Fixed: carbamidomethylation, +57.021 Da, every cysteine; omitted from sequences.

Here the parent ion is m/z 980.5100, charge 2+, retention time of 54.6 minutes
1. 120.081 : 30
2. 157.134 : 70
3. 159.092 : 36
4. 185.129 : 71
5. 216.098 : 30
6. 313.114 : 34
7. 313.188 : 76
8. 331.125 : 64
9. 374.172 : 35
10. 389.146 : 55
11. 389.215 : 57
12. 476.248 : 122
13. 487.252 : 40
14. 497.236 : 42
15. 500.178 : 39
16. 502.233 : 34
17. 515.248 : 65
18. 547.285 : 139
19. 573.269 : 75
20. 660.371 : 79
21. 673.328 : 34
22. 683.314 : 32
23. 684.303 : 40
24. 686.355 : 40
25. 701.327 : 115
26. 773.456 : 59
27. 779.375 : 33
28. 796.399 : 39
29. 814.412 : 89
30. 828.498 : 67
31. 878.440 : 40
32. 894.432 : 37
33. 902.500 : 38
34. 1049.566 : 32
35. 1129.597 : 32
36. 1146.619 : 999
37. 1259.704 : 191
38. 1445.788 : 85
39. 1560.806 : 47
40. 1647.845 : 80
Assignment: ALQSDWLPFELLASGGQK
Est. probability: 99%
PTMs: none; Chemical formula: C90H138N22O27; Precursor mass error: -2.4 ppm; Protein match: UBX domain-containing protein 6 (UBXN6, Q9BZV1); Species: Homo sapiens; Measured neutral mass: 1959.005 Da
Interpreted peaks:
imm F: 120.081
a2: 157.134
imm W: 159.092
b2: 185.129
QS internal: 216.098
QSD-H2O internal: 313.114
b3: 313.188
QSD internal: 331.125
PFE internal: 374.172
SDW internal: 389.146
y4: 389.215
y5: 476.248
a5: 487.252
b5-H2O: 497.236
SDWL internal: 502.233
b5: 515.248
y6: 547.285
y7: 660.371
b6-H2O: 683.314
b6-NH3: 684.303
b6: 701.327
y8: 773.456
b7-H2O: 796.399
b7: 814.412
b8-NH3: 894.432
y9: 902.500
y10: 1049.566
y11-NH3: 1129.597
y11: 1146.619
y12: 1259.704
y13: 1445.788
y14: 1560.806
y15: 1647.845

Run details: The sample analysed here came from Homo sapiens. The experiment used HCD for fragmentation.